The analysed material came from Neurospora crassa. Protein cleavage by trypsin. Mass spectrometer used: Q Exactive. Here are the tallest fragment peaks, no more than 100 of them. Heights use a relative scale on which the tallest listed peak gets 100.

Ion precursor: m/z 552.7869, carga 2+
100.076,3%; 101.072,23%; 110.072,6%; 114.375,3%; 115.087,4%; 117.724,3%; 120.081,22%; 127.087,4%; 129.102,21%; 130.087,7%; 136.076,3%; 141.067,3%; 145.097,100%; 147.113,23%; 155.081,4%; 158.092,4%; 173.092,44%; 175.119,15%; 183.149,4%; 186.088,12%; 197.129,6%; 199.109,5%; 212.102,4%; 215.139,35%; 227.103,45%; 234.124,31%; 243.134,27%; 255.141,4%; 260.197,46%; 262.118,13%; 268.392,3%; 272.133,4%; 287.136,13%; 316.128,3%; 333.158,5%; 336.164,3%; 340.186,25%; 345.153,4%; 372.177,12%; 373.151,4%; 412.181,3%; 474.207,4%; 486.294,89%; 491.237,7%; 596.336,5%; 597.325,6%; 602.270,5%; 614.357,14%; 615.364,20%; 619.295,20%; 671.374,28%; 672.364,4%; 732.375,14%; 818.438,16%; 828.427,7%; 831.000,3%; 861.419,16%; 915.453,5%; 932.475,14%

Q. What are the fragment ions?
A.
- 147.113: y1
- 260.197: y2
- 486.294: y4
- 614.357: y5
- 671.374: y6
- 818.438: y7
- 932.475: y8
- 173.092: b2
- 287.136: b3
- 129.102: y1-H2O
- 130.087: y1-NH3
- 596.336: y5-H2O
- 597.325: y5-NH3
- 915.453: y8-NH3
- 155.081: b2-H2O
- 145.097: a2
- 158.092: int. AN-CO
- 186.088: int. AN
- 199.109: int. PE-CO
- 215.139: int. EI-CO
- 227.103: int. PE
- 234.124: int. NF-CO
- 243.134: int. EI
- 262.118: int. NF
- 333.158: int. ANF
- 340.186: int. PEI
- 412.181: int. GQPE
- 101.072: imm(Q)
- 120.081: imm(F)

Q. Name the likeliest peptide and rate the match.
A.
1) TANFGQPEIK, 99%

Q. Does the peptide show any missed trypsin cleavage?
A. Count: 0.

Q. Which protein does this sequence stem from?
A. Probable enoyl-CoA hydratase, mitochondrial (NCU06448, Q7RYW9), residues 165 to 174.